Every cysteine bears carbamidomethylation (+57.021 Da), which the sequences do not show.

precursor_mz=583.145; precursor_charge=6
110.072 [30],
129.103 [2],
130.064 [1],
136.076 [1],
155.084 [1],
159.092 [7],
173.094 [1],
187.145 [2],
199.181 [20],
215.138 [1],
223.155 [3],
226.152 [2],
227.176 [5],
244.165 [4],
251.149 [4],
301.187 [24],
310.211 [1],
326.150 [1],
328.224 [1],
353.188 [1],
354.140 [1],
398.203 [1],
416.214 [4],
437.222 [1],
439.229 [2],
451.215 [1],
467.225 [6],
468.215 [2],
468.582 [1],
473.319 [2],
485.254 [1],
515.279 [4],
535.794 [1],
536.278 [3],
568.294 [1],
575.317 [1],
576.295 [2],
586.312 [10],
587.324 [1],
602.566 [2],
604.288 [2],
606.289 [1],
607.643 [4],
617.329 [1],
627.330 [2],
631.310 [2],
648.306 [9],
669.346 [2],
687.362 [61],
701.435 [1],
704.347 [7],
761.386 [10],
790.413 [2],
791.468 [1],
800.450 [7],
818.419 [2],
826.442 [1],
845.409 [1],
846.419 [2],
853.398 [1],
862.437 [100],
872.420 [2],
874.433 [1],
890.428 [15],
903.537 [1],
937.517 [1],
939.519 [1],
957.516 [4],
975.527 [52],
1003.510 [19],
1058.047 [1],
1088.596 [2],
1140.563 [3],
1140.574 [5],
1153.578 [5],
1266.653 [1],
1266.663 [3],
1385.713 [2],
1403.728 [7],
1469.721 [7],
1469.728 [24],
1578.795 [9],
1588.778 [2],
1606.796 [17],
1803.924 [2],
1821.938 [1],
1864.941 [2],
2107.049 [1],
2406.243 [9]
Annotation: y2 +PK at 244.165, y3 +G at 301.187, y4 +D at 416.214, y5 +V at 515.279, y6 +A at 586.312, y7 +T at 687.362, y8 +I at 800.450, y9 +H at 937.517, y11 +TD at 1153.578, y12 +I at 1266.663, y13 +H at 1403.728, y13 3+ at 468.582, y15 3+ +WI at 568.294, y16 +T at 1803.924, y20 at 2406.243, b2 +IL at 227.176, b3 +T at 328.224, b9 at 1088.596, y1-H2O at 129.103, y2-H2O at 226.152, y4-H2O at 398.203, y7-H2O at 669.346, y13-H2O at 1385.713, b3-H2O at 310.211, b9-H2O 2+ at 535.794, a2 at 199.181, int(TDH) at 354.140, int(HITD) at 467.225, int(PRYWT) at 704.347, int(PRYWTW) at 890.428, immonium H at 110.072, immonium Y at 136.076, immonium W at 159.092
Rank 1: ILTIYRVNDPRYWTWIHITDHITAVDGPK (99%)
Mods: none | Share of listed intensity explained: 43% | Source protein: Dimeric phloem specific lectin PP2 (E5676_scaffold302G00020, A0A5D3CK31) | Observed mass: 3492.826 Da

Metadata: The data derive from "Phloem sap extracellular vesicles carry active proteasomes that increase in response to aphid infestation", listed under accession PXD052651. Organism(s): Cucumis melo var. momordica. The sample: material: phloem sap extracellular vesicles. Peptides were produced with trypsin as the protease. Instrument | TripleTOF 5600.